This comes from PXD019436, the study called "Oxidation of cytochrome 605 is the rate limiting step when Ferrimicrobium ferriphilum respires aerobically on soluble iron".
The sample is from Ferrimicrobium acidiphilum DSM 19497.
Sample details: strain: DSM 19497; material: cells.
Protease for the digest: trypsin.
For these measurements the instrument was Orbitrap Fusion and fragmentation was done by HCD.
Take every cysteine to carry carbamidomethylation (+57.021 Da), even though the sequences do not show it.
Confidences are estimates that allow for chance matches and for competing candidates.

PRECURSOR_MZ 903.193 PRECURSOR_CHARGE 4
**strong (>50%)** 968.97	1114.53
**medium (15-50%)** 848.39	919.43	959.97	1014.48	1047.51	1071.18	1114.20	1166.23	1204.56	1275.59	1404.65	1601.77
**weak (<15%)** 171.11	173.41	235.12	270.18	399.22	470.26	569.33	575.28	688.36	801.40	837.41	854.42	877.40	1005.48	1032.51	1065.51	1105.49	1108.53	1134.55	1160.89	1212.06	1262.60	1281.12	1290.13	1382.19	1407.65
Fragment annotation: 171.11 is b_2; 235.12 is int(PH); 270.18 is b_3; 399.22 is b_4; 470.26 is b_5; 569.33 is b_6; 575.28 is y_5; 688.36 is y_6; 801.40 is y_14++; 837.41 is b_15++; 848.39 is y_7; 919.43 is y_8; 959.97 is y_17-H2O++; 968.97 is y_17++; 1014.48 is y_26+++; 1032.51 is y_9; 1047.51 is y_27+++; 1071.18 is y_28+++; 1114.20 is y_29+++; 1114.53 is y_29+++ isotope; 1166.23 is y_31+++; 1212.06 is y_21++; 1262.60 is y_11; 1281.12 is b_23-NH3++; 1601.77 is y_14
Potential peptides:
1. LGVEAVDLYQVHAYDPHTPIEETLACLDDAVR (confidence 0.90)
Modifications: only the fixed ones
Elemental formula: C159H245N41O53S
Matched intensity: 76%
Bond coverage: 15 of 31
Source protein: L-glyceraldehyde 3-phosphate reductase (gpr4, A0A0D8FRD9)
Species: Ferrimicrobium acidiphilum
Stretches of unproven order: D7-V11, H12-D15, P16-T18, P19-E21, E22-T23, D28-R32